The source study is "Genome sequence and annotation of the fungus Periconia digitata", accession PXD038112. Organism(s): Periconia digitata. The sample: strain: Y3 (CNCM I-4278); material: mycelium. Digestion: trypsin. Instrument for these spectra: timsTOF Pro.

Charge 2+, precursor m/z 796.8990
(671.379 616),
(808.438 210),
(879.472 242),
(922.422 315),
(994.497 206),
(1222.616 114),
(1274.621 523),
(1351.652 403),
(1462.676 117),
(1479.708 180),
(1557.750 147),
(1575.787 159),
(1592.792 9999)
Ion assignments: {"671.38": "y(6)", "808.44": "y(7)", "879.47": "y(8)", "922.42": "b(8)", "994.50": "y(9)", "1222.62": "y(11)", "1351.65": "y(12)", "1462.68": "y(13)-NH3", "1479.71": "y(13)", "1592.79": "parent"}
Assignment: LQEDIDAHPQASLR (secure, 99%)
PTMs: none
Molecular formula: C67H109N21O24
Theoretical neutral mass: 1591.7954 Da
Error: -7.5 ppm
Organism: Periconia digitata
Precursor neutral mass: 1591.783 Da